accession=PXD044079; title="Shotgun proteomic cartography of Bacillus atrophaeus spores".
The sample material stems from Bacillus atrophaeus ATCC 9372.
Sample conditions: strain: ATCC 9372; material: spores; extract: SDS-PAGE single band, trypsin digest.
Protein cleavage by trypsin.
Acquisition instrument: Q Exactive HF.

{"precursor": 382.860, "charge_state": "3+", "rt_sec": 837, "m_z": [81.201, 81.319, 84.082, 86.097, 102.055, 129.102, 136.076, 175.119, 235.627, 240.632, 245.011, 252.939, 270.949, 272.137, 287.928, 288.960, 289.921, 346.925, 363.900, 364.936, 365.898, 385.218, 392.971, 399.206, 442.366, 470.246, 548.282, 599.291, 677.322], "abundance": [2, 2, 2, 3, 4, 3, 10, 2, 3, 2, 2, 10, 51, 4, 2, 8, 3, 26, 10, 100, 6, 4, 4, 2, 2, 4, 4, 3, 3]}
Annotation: y3 (399.206), y4 (470.246), y4++ (235.627), y5 (599.291), b2 (272.137), b3 (385.218), b4 (548.282), b5 (677.322), immonium L/I (86.097), immonium E (102.055), immonium Y (136.076)
ID: RDIYEAHRS
Certainty: 0.90
Alternative assignments: none in contention
Elemental formula: C48H75N17O16
Cleavages seen: 5 of 8
Species: Bacillus atrophaeus